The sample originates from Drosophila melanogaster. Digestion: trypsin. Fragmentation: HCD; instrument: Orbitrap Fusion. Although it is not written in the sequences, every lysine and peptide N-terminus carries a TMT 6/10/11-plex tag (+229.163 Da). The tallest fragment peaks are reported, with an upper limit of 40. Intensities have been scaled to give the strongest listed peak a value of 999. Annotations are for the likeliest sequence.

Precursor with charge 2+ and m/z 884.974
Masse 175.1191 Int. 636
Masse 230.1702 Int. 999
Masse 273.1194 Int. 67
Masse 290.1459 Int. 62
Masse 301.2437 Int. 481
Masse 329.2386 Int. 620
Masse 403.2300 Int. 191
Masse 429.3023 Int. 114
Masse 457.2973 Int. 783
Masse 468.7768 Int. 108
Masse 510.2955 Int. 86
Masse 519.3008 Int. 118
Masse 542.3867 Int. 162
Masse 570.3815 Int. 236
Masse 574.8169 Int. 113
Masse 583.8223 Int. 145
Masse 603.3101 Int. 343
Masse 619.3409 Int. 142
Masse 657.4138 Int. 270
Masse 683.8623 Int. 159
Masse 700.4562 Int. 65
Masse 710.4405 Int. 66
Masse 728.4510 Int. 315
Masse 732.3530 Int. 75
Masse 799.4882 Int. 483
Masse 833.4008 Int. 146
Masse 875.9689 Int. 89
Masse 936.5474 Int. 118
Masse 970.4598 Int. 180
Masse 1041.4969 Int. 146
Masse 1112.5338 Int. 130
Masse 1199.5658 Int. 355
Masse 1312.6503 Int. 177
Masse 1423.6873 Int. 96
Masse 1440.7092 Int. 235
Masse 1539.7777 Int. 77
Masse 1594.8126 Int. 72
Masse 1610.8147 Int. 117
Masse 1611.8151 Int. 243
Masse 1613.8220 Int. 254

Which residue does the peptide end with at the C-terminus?
That is arginine (R).

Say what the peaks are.
y1 at 175.1191, y2 at 290.1459, y3 at 403.2300, y5 at 603.3101, y6 at 732.3530, y7 at 833.4008, y8 at 970.4598, y9 at 1041.4969, y10 at 1112.5338, y11 at 1199.5658, y12 at 1312.6503, y13 at 1440.7092, b1 at 329.2386, b2 at 457.2973, b3 at 570.3815, b4 at 657.4138, b5 at 728.4510, b6 at 799.4882, b7 at 936.5474, b7^2+ at 468.7768, b8^2+ at 519.3008, b9^2+ at 583.8223, b10^2+ at 619.3409, b11^2+ at 683.8623, y2-NH3 at 273.1194, y13-NH3 at 1423.6873, b5-H2O at 710.4405, b8-H2O^2+ at 510.2955, b9-H2O^2+ at 574.8169, a1 at 301.2437, a2 at 429.3023, a3 at 542.3867, a5 at 700.4562, p-H2O^2+ at 875.9689, cleaved tag at 230.1702

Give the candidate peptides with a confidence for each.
{"VQISAAHTEAEIDR": "99%"}

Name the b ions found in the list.
b1, b2, b3, b4, b5, b6, b7, b8, b9, b10 and b11.

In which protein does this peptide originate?
2-amino-3-ketobutyrate coenzyme A ligase, mitochondrial (Gcat, Q9VTN9), residues 388 to 401.

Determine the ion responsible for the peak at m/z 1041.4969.
m/z 1041.4969 is identified as y9, representing the last 9 residues (AHTEAEIDR), charge 1+.